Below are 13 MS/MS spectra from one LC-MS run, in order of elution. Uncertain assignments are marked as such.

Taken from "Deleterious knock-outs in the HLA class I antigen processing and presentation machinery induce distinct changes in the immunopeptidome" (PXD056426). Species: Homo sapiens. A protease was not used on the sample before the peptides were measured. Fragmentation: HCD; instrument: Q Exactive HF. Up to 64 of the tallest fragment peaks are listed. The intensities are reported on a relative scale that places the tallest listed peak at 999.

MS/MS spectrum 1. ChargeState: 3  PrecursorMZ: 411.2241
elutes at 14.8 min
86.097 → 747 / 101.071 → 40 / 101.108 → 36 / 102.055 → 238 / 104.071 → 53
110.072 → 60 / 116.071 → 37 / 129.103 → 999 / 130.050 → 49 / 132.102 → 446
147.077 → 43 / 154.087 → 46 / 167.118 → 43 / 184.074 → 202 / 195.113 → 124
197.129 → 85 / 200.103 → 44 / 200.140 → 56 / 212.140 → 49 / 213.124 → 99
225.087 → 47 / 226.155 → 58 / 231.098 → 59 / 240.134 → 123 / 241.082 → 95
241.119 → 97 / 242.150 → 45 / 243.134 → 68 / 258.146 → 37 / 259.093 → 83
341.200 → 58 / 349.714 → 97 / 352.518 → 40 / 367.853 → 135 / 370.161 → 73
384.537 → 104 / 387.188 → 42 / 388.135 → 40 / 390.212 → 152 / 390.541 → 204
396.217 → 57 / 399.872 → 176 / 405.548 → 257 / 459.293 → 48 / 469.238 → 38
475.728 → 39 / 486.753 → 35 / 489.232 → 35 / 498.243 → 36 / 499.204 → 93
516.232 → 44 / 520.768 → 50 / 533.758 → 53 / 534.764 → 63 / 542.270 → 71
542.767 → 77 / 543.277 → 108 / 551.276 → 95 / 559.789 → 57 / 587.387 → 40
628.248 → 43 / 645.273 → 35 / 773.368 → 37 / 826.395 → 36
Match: KEEEEKKAQL (prob. 0.99)
Annotated peaks: immonium L/I 86.097, immonium Q 101.071, a1 101.108, immonium E 102.055, y1 132.102, b2-H2O 240.134, b2-NH3 241.119, y2-H2O 242.150, y2-NH3 243.134, b2 258.146, y6-H2O^2+ 349.714, b3-NH3 370.161, b3 387.188, int EEE 388.135, precursor-NH3^3+ 405.548, y4 459.293, b8^2+ 486.753, b4-NH3 499.204, b4 516.232, b9-NH3^2+ 542.270, b9-NH3^2+ 13C 542.767, y9-H2O^2+ 543.277, y5 587.387, b5-NH3 628.248, b5 645.273, b6 773.368

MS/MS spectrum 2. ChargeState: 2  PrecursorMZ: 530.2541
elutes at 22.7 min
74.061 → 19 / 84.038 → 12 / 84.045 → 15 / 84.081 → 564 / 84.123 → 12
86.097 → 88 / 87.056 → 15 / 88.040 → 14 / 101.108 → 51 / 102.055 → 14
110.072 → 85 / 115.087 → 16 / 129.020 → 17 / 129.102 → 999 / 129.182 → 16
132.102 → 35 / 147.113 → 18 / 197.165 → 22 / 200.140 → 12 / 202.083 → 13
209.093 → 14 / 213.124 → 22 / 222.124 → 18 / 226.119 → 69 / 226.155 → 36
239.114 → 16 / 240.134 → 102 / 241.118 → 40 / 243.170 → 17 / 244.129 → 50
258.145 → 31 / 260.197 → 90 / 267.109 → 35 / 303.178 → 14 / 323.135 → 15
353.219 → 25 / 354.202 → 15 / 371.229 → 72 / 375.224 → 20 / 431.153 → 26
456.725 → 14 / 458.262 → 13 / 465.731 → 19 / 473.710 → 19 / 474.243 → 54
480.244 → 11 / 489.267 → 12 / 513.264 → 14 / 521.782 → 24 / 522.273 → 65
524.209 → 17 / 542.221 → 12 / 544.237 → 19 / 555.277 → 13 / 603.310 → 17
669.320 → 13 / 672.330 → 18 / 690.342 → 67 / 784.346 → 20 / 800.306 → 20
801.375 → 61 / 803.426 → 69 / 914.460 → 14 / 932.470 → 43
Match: HEDTTTDKL (prob. 0.60)
Annotated peaks: immonium T 74.061, immonium E-H2O 84.045, immonium K-NH3 84.081, immonium L/I 86.097, immonium D 88.040, immonium K 101.108, immonium E 102.055, immonium H 110.072, y1 132.102, a2 239.114, y2-NH3 243.170, y2 260.197, b2 267.109, y3 375.224, y4-H2O 458.262, b7 800.306
Probably mixed in: KEISNNDKL (2+), giving b2 258.145, b3 371.229, y4 489.267, y5 603.310, y6 690.342, b7 801.375, y7 803.426, y8 932.470

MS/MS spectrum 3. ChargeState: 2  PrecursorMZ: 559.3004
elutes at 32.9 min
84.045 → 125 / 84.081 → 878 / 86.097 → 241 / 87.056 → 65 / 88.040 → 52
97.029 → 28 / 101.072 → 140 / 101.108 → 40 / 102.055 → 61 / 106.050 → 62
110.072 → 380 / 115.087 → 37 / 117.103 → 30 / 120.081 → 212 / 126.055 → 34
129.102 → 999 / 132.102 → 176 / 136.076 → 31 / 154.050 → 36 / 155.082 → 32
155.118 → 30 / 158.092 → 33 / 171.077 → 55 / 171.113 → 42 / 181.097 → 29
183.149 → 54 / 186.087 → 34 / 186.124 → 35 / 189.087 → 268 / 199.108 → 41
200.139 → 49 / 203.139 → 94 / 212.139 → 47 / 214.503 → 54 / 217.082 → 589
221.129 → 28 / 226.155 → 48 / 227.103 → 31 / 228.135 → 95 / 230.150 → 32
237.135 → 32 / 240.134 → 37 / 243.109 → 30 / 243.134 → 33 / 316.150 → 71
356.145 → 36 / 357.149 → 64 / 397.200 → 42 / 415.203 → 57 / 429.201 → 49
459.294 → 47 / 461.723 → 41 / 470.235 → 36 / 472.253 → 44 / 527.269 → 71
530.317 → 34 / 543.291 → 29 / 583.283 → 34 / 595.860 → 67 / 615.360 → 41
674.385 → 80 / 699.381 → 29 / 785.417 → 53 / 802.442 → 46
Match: SEVQNTKQAL (prob. 0.99)
Annotated peaks: immonium E-H2O 84.045, immonium K-NH3 84.081, immonium L/I 86.097, immonium N 87.056, immonium Q 101.072, immonium K 101.108, immonium E 102.055, y1 132.102, a2 189.087, y2 203.139, b2 217.082, b3 316.150, y4 459.294, int QNTK 472.253, y6 674.385, y7-NH3 785.417, y7 802.442

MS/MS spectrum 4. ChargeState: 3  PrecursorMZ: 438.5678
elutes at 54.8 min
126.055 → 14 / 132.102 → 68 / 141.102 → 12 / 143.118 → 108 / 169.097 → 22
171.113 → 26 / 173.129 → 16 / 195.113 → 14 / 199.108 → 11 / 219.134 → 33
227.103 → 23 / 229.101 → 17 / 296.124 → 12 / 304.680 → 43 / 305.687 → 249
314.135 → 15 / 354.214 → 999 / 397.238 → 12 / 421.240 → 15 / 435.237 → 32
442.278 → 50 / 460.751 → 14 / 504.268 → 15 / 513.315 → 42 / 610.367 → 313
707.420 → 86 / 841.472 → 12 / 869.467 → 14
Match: REKQPMVPESL (prob. 0.90)
Annotated peaks: y1 132.102, y2 219.134, b7^2+ 435.237, a7 841.472, b7 869.467

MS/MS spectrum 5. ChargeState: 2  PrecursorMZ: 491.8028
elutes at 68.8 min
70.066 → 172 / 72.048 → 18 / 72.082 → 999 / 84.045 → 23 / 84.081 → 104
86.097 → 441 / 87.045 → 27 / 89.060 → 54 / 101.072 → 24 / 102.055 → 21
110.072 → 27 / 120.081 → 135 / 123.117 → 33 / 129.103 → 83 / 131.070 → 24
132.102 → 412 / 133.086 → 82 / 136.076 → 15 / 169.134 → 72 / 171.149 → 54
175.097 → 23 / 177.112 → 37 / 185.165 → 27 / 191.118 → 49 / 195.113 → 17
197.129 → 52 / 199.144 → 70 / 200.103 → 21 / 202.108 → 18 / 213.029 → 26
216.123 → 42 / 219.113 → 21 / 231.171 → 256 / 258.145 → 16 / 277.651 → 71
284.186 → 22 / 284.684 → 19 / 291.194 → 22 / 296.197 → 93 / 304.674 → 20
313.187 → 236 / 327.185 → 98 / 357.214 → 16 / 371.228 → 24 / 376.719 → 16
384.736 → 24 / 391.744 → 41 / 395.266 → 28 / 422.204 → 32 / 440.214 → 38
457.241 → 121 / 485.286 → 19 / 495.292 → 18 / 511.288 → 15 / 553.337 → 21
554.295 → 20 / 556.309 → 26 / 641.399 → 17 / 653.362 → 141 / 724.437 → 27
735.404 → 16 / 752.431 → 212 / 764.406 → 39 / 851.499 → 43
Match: KEAQPVVVI (prob. 0.90) or KQAEPVVVL (prob. 0.10)
The fragments do not clearly separate these candidates.
Annotated peaks, taking the likeliest candidate: immonium P 70.066, immonium V 72.082, immonium E-H2O 84.045, immonium K-NH3 84.081, immonium L/I 86.097, immonium Q 101.072, immonium E 102.055, y1 132.102, int PV-CO 169.134, int VV-CO 171.149, int PV 197.129, int VV 199.144, int AQ 200.103, y2 231.171, b2 258.145, b5^2+ 277.651, int PVV 296.197, b6^2+ 327.185, b7^2+ 376.719, int PVVV 395.266, b4-NH3 440.214, b4 457.241, b5 554.295, b6 653.362, a7 724.437, b7-NH3 735.404, b7 752.431, b8 851.499

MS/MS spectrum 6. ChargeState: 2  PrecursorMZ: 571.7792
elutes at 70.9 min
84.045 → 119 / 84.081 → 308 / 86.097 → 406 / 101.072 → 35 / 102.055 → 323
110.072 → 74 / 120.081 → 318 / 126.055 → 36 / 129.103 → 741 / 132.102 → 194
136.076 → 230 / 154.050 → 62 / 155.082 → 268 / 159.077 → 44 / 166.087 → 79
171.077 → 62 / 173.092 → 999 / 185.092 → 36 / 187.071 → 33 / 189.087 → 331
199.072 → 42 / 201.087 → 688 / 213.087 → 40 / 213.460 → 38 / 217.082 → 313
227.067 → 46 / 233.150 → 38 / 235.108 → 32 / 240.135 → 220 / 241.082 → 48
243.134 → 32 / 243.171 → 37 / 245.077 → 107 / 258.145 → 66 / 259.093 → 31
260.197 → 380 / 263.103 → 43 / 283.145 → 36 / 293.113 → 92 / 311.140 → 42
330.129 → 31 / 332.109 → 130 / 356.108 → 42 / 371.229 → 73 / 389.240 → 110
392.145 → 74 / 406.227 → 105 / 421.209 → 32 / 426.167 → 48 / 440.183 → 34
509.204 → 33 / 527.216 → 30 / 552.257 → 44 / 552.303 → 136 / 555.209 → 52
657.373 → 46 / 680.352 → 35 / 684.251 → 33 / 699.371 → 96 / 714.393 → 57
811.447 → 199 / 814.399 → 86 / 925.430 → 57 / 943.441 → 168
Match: SEDPGPNWKL (prob. 0.99)
Annotated peaks: immonium E-H2O 84.045, immonium K-NH3 84.081, immonium L/I 86.097, immonium E 102.055, y1 132.102, a2 189.087, b2-H2O 199.072, b2 217.082, y2-NH3 243.171, y2 260.197, b3 332.109, y7^2+ 406.227, int PGPNW 552.257, y5 657.373, int PGPNWK 680.352, y6 714.393, y7 811.447
Probably mixed in: AEEDFYEKL (2+), giving b2 201.087, b3 330.129, y3 389.240, y4 552.303, y5 699.371, y6 814.399, y7 943.441

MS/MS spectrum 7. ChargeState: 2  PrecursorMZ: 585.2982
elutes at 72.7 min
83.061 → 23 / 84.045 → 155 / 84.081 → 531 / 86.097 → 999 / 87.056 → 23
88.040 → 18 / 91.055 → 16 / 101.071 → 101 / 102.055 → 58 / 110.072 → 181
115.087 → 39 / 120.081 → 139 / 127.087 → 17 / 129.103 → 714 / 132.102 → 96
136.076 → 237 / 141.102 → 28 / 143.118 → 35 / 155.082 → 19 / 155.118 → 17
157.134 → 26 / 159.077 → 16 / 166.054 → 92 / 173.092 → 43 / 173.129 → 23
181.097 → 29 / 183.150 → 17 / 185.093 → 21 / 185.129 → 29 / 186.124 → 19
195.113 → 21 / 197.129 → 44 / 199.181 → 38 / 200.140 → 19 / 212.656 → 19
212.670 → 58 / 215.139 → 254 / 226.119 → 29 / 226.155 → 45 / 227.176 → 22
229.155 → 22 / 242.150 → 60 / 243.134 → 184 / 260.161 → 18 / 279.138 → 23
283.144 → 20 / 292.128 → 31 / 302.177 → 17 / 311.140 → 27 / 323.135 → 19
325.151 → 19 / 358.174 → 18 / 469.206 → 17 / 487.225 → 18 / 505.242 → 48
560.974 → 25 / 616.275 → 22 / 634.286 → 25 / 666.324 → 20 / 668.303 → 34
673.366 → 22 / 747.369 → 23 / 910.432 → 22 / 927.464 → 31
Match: IEDNKFYQL (prob. 0.95)
Annotated peaks: immonium E-H2O 84.045, immonium K-NH3 84.081, immonium L/I 86.097, immonium N 87.056, immonium D 88.040, immonium Q 101.071, immonium E 102.055, immonium F 120.081, y1 132.102, immonium Y 136.076, a2 215.139, y2-H2O 242.150, b2 243.134, y2 260.161, int DNK 358.174, int DNKF 505.242, b6 747.369, b7 910.432, y7 927.464

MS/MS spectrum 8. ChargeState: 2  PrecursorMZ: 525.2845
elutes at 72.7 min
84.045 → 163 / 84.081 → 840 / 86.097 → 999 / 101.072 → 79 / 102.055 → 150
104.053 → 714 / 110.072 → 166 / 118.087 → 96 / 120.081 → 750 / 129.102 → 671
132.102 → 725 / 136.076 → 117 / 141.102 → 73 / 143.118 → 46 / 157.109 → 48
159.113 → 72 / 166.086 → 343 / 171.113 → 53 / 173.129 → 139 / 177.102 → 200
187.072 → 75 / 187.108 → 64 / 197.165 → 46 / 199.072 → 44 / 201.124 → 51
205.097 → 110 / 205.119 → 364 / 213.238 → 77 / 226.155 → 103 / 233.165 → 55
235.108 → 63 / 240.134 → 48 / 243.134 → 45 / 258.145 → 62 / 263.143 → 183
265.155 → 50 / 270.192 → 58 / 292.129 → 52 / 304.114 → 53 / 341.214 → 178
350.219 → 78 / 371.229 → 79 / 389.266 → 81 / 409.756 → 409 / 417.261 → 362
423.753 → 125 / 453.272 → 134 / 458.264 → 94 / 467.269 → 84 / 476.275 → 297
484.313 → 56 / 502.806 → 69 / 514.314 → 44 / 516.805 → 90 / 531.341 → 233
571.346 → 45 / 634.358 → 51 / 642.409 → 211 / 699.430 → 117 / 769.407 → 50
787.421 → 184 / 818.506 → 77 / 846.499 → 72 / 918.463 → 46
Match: KEIISSEML (prob. 0.99)
Annotated peaks: immonium E-H2O 84.045, immonium K-NH3 84.081, immonium L/I 86.097, immonium E 102.055, immonium M 104.053, y1 132.102, b2-H2O 240.134, b2 258.145, y2 263.143, int SSE 304.114, b3 371.229, b4 484.313, b5 571.346, b7-H2O 769.407, b7 787.421, b8 918.463
Probably mixed in: RLFPKGFSV (2+), giving y1 118.087, y2 205.119, b2 270.192, b3 417.261, b4 514.314, y6 634.358, b5 642.409, b6 699.430, b7 846.499

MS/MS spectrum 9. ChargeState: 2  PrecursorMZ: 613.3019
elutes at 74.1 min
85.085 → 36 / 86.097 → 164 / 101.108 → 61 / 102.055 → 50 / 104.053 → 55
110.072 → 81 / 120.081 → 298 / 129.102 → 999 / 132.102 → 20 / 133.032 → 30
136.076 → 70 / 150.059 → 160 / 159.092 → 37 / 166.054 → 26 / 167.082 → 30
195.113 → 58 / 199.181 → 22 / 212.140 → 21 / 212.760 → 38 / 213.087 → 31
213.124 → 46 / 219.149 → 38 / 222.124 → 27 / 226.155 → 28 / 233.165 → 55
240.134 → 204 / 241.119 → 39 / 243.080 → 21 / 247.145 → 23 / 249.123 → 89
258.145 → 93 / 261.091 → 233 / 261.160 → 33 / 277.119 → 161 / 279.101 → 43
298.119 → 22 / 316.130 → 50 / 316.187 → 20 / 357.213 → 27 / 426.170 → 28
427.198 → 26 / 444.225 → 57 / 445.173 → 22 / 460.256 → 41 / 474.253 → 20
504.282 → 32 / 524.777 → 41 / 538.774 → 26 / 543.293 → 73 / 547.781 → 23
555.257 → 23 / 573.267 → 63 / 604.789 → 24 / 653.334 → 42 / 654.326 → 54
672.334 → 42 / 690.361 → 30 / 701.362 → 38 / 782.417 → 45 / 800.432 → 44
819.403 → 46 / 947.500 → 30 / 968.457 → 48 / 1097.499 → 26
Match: KEWEKVFEM (prob. 0.99)
Annotated peaks: a1 101.108, immonium E 102.055, immonium M 104.053, immonium F 120.081, y1 150.059, immonium W 159.092, b2-H2O 240.134, b2-NH3 241.119, b2 258.145, y2-H2O 261.091, y2 279.101, int EKV 357.213, y3 426.170, b3-NH3 427.198, b3 444.225, int EWE 445.173, b7^2+ 474.253, int EKVF 504.282, b8^2+ 538.774, int WEKV 543.293, b4-H2O 555.257, b4 573.267, precursor-NH3^2+ 604.789, y5 653.334, b5 701.362, b6-H2O 782.417, b6 800.432, b7 947.500, y7 968.457, y8 1097.499

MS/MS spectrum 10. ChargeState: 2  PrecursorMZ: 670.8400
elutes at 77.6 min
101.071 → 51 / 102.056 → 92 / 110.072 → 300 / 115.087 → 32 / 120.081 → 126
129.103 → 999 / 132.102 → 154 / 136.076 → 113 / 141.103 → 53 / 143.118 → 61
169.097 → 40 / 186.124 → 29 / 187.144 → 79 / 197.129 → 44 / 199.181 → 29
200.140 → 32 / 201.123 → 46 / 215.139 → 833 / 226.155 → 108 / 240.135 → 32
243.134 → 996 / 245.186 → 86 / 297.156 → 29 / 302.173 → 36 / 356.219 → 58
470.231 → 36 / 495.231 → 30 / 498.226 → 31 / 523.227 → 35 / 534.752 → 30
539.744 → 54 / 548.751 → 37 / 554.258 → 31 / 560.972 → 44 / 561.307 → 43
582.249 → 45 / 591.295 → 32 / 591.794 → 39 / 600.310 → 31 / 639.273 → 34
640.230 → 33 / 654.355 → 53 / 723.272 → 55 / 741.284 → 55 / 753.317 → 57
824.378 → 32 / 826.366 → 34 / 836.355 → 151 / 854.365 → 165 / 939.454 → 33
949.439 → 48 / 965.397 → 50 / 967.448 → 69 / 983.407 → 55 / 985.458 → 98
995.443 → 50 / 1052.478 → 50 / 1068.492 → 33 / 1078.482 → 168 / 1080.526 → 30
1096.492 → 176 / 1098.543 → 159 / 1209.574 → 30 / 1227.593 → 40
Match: IELSDEHGNTIL (prob. 0.99)
Annotated peaks: immonium E 102.056, immonium H 110.072, y1 132.102, int LS 201.123, a2 215.139, b2 243.134, y2 245.186, b3 356.219, b9^2+ 498.226, b10-H2O^2+ 539.744, b10^2+ 548.751, y6 654.355, b7 824.378, y9-H2O 967.448, y9 985.458, b9 995.443, a10 1068.492, b10-H2O 1078.482, y10-H2O 1080.526, b10 1096.492, y10 1098.543, b11 1209.574, y11 1227.593

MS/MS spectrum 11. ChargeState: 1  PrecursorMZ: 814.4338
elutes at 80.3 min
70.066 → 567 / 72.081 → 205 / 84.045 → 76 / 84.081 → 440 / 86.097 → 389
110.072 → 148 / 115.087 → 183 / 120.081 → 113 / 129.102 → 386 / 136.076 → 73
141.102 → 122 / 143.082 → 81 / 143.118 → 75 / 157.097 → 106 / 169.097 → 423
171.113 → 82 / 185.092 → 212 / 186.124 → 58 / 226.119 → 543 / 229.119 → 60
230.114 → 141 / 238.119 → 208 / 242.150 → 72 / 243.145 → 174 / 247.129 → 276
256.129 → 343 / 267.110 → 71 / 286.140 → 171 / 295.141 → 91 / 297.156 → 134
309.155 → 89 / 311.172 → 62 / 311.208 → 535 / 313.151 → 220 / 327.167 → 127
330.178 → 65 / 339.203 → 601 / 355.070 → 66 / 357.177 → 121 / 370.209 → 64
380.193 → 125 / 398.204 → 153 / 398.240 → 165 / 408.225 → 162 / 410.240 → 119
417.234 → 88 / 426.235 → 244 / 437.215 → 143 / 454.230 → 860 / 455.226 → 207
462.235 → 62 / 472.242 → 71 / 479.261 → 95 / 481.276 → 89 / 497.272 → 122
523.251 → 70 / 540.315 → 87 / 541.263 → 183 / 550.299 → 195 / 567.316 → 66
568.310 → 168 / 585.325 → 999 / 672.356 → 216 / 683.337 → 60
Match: AASPAGLDL (prob. 0.99)
Annotated peaks: immonium P 70.066, immonium L/I 86.097, a2 115.087, b2 143.082, int PAG 226.119, y2-H2O 229.119, b3 230.114, int ASP-H2O 238.119, int AGL 242.150, y2 247.129, int ASP 256.129, int GLD 286.140, b4-H2O 309.155, int SPAG 313.151, b4 327.167, int PAGL 339.203, int AGLD 357.177, a5 370.209, b5-H2O 380.193, b5 398.204, y4 417.234, b6-H2O 437.215, int PAGLD 454.230, b6 455.226, a7 540.315, b7-H2O 550.299, y6-H2O 567.316, b7 568.310, y6 585.325, y7 672.356, b8 683.337

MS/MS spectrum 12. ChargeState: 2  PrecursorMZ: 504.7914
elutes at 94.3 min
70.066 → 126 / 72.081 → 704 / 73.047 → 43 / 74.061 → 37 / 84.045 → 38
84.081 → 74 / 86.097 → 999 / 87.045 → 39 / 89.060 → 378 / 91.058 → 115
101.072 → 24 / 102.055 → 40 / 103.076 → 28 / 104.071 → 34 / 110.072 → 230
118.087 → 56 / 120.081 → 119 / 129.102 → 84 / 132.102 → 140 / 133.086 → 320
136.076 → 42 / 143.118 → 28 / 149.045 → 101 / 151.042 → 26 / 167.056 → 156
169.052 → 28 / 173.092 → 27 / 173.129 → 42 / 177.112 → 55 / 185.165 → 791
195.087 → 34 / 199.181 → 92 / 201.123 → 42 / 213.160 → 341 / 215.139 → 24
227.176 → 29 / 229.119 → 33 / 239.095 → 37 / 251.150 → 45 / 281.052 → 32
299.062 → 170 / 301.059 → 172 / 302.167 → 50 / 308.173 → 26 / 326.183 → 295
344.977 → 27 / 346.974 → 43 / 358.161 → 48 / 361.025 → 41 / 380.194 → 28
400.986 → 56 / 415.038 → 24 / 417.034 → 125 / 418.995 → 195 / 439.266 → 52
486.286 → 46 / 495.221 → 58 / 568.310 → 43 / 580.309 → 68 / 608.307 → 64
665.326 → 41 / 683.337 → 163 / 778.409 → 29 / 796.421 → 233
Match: VLIDELHGL (prob. 0.99)
Annotated peaks: immonium V 72.081, immonium E-H2O 84.045, immonium L/I 86.097, immonium E 102.055, immonium H 110.072, y1 132.102, a2 185.165, int HG 195.087, int LI-CO 199.181, int ID-CO 201.123, b2 213.160, int LI 227.176, int ID 229.119, int LH 251.150, y3-H2O 308.173, y3 326.183, int IDE 358.161, int ELH 380.194, y4 439.266, int DELH 495.221, y5 568.310, y6-H2O 665.326, y6 683.337, y7-H2O 778.409, y7 796.421

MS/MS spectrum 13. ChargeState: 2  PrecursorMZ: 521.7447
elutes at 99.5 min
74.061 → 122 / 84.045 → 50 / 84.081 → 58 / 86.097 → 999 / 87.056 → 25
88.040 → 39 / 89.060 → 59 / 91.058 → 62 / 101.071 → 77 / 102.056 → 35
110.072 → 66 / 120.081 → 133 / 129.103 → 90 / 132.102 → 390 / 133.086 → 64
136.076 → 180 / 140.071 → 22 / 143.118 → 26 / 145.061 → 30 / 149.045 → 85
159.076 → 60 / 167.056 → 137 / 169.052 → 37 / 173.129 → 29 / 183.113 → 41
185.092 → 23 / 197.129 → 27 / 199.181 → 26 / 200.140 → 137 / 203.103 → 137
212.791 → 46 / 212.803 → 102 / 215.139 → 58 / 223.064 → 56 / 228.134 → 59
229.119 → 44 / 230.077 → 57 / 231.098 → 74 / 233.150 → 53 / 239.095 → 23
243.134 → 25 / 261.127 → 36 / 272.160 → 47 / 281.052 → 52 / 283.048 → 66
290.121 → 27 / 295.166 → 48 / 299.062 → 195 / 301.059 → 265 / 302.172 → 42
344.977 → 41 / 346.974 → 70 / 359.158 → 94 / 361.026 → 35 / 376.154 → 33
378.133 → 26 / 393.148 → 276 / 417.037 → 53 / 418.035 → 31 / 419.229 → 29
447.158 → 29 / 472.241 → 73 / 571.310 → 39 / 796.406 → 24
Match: TEM(+15.99)LDFGTL (prob. 0.95)
Annotated peaks: a1 74.061, immonium E-H2O 84.045, immonium L/I 86.097, immonium D 88.040, immonium E 102.056, immonium F 120.081, y1 132.102, a2 203.103, y2-H2O 215.139, b2 231.098, y2 233.150, y3-H2O 272.160, int M(+15.99)LD 376.154, b3 378.133, y4-H2O 419.229